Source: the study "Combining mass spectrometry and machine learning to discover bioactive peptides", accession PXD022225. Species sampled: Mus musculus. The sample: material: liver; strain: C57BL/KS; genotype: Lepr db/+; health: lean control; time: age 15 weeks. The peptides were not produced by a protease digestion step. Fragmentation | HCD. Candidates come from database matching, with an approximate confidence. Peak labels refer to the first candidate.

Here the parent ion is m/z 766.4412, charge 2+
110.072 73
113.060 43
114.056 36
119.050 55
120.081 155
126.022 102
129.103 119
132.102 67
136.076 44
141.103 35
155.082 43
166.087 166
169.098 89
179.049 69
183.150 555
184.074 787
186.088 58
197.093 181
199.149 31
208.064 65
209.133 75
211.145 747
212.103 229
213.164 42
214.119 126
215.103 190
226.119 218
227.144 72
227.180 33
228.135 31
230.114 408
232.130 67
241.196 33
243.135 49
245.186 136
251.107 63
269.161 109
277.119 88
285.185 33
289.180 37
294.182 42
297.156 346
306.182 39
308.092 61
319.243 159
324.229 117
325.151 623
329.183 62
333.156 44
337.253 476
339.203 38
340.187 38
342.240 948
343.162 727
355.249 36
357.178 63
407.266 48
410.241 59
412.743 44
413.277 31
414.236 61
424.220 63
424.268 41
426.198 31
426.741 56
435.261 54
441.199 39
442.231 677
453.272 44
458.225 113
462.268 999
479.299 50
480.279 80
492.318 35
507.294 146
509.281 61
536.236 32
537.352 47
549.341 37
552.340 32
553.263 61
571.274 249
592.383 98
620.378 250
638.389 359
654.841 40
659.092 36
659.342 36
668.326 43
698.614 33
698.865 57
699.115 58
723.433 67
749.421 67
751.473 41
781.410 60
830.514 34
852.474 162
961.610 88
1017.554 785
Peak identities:
* 114.056 = b1
* 132.102 = y1
* 197.093 = b2-H2O
* 215.103 = b2
* 226.119 = int(PAG)
* 245.186 = y2
* 297.156 = int(PAGA)
* 324.229 = y3-H2O
* 325.151 = b3-H2O
* 329.183 = int(TQV)
* 339.203 = int(LPAG)
* 340.187 = int(EPL)
* 342.240 = y3
* 343.162 = b3
* 357.178 = int(QVE)
* 413.277 = y4
* 414.236 = a4
* 424.220 = b4-H2O
* 442.231 = b4
* 453.272 = int(EPLL)
* 458.225 = int(TQVE)
* 492.318 = int(PLLPA)
* 507.294 = int(PAGAPL)
* 549.341 = int(PLLPAG)
* 553.263 = b5-H2O
* 571.274 = b5
* 638.389 = y7
* 668.326 = b6
* 751.473 = y8
* 781.410 = b7
* 961.610 = y10
Candidates:
1) (+42.01)-ATQVEPLLPAGAPLL (confident, 99%)
Chemical formula: C71H118N16O21 | Calculated monoisotopic mass: 1530.8657 Da | Precursor error: +1.4 ppm | Intensity explained: 40% | Backbone bonds with an ion: 12 of 14 | Source protein: La-related protein 1 (Larp1, Q6ZQ58) | Precursor neutral mass: 1530.868 Da